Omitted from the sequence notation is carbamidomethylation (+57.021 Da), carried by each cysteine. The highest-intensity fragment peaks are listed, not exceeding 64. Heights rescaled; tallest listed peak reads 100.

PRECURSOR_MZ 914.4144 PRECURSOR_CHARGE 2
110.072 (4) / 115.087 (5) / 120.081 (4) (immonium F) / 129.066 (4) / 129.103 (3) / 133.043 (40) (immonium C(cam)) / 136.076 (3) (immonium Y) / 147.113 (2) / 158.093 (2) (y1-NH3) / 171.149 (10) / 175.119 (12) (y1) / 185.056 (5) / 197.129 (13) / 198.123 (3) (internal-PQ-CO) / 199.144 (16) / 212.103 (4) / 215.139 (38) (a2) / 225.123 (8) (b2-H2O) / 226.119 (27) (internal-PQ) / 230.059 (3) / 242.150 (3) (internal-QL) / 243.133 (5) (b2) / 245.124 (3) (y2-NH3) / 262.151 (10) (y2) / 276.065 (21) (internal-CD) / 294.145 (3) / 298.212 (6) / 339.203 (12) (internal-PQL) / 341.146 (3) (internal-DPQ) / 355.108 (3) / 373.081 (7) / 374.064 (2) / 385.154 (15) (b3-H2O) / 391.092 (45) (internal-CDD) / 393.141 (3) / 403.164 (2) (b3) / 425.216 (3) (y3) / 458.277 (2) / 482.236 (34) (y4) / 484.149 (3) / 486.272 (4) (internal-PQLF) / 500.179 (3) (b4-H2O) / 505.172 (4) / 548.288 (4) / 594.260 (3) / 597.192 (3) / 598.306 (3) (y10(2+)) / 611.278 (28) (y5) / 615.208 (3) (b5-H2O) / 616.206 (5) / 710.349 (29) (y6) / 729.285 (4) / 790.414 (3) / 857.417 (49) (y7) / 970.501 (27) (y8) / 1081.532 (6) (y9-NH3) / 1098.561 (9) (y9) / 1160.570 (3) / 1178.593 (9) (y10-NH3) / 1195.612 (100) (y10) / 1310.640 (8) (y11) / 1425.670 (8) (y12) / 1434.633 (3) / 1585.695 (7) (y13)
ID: EICDDPQLFVEGYSR
Confidence: very strong, 99%
Modified residues: only the fixed ones | Molecular formula: C79H118N20O28S | Precursor mass error: -0.1 ppm | Cleavages seen: 13 of 14

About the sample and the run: Species listed for the study: Spodoptera frugiperda and Trichoplusia ni. Recorded for this sample: strain: Sf21; material: cells; extract: tryptic peptides, high pH reversed-phase prefractionated; method: MaxQuant Andromeda peak list, HCD FTMS. Digested with trypsin. Peaks come from MaxQuant's processed lists, in which most multiply charged fragments are given as 1+.